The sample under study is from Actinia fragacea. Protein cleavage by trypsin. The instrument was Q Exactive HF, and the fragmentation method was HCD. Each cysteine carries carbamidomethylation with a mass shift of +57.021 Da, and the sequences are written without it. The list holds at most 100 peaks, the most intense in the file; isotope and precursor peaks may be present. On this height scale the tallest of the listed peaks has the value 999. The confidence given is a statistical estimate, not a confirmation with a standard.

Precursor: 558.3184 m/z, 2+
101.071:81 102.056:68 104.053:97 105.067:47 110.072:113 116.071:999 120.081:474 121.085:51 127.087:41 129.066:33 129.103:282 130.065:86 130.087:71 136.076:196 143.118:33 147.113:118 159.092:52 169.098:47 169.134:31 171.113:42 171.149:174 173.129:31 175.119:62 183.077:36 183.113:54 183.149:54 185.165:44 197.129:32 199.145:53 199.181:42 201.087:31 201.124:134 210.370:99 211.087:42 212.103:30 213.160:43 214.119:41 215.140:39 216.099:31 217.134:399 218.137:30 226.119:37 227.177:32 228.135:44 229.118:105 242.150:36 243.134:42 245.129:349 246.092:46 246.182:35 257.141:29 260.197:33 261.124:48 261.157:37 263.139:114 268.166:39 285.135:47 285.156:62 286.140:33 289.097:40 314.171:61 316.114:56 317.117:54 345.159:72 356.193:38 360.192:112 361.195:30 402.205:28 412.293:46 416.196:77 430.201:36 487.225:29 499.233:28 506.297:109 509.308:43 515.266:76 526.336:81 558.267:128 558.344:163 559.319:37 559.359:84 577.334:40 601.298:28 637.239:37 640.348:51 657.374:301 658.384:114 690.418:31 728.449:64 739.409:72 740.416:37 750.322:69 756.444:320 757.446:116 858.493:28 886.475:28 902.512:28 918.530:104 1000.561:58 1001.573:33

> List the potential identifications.
KLAVNMVPFP
Confidence: 0.99
Close rivals: none

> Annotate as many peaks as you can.
104.053 -> imm(M), 116.071 -> y_1, 120.081 -> imm(F), 121.085 -> imm(F) isotope, 245.129 -> y_2-H2O, 263.139 -> y_2, 285.156 -> int(AVN), 345.159 -> int(VNM), 360.192 -> y_3, 361.195 -> y_3 isotope, 412.293 -> b_4, 416.196 -> int(AVNM), 509.308 -> b_5-NH3, 526.336 -> b_5, 640.348 -> b_6-NH3, 657.374 -> b_6, 658.384 -> b_6 isotope, 728.449 -> a_7, 756.444 -> b_7, 757.446 -> b_7 isotope, 1000.561 -> b_9, 1001.573 -> b_9 isotope